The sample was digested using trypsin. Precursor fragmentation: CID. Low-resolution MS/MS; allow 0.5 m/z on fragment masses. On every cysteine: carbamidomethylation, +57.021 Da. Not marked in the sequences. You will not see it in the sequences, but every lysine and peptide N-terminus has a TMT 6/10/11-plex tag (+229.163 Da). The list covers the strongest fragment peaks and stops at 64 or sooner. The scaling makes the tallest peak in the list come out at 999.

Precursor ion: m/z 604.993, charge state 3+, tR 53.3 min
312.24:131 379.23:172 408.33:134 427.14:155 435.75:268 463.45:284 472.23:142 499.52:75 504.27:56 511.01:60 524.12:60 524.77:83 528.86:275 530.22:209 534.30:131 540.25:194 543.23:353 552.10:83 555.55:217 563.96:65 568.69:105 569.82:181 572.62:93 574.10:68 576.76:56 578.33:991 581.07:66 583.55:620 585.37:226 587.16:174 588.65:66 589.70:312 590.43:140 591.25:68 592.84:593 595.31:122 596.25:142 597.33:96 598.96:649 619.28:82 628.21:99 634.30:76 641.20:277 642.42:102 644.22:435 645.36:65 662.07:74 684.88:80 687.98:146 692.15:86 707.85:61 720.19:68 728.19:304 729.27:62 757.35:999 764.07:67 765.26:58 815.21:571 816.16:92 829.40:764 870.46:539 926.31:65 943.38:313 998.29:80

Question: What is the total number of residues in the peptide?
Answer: 14 residues long.

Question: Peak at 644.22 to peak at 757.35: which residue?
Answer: It works out to 113.13, which fits leucine or isoleucine (L/I) (residue mass 113.08).

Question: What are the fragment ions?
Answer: b5 757.35, b13^2 829.40, precursor-H2O^3 598.96, y7 815.21, b6 870.46, b4 644.22, b8^2 543.23, y8 943.38, y6 728.19, y5 641.20, y9^2 528.86, y10^2 585.37, y4 540.25, y3 427.14, y8^2 472.23, y7^2 408.33, y2 312.24, b8-H2O^2 534.30, b10-H2O^2 628.21, y7+i 816.16, y8-NH3 926.31, b4+i 645.36, y6+i 729.27

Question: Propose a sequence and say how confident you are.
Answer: TPTDLLQSSTLDRH, 99%